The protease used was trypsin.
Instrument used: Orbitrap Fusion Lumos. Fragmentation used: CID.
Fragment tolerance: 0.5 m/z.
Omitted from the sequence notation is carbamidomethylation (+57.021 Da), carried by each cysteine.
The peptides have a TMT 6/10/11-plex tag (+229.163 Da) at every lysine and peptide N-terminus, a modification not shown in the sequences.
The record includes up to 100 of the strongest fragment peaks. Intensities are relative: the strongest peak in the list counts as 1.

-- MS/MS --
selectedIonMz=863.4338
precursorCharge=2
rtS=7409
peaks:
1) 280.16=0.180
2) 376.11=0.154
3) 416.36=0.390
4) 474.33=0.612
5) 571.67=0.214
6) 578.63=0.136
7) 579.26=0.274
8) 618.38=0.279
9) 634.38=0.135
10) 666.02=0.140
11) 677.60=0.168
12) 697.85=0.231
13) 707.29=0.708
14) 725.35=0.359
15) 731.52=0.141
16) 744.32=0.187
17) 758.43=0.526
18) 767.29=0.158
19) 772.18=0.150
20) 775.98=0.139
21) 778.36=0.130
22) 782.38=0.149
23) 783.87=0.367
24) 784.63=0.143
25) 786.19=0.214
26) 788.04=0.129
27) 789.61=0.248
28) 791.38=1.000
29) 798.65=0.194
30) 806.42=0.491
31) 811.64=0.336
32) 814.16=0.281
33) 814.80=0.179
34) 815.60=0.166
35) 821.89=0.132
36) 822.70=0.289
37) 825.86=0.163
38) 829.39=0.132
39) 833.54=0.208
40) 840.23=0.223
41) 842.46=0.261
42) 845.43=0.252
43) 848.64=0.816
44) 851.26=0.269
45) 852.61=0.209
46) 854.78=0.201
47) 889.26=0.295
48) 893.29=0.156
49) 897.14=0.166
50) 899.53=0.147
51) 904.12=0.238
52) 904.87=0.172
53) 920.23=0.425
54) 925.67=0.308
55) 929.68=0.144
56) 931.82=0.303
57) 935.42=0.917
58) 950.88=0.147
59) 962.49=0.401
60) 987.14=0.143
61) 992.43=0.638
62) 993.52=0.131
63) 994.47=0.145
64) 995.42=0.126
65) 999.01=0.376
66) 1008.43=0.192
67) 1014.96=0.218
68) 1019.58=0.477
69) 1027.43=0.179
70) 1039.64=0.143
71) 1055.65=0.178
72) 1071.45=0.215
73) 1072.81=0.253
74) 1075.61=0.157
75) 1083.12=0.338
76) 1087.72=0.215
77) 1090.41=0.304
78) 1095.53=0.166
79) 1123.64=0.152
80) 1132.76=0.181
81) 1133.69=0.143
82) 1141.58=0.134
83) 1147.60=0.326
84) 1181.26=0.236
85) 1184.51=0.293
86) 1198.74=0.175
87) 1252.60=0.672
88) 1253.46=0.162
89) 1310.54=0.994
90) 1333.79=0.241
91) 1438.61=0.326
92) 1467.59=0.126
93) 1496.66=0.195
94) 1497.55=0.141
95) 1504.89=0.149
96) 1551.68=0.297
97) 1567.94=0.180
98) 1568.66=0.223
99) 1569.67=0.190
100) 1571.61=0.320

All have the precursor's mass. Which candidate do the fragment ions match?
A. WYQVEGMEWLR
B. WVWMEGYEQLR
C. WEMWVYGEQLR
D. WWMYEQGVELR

A
Compare the matched b and y ions: 16 for A, 5 for B, 5 for C and 5 for D.

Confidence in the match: almost certain
Peak assignments: {"b1": 416.36, "y3": 474.33, "b2": 579.26, "b3": 707.29, "a4": 778.36, "y6": 791.38, "b4": 806.42, "y7": 920.23, "b5": 935.42, "b6": 992.43, "b6 13C": 993.52, "y8": 1019.58, "b7": 1123.64, "y9": 1147.60, "b8": 1252.60, "b8 13C": 1253.46, "y10": 1310.54, "b9": 1438.61, "b10": 1551.68}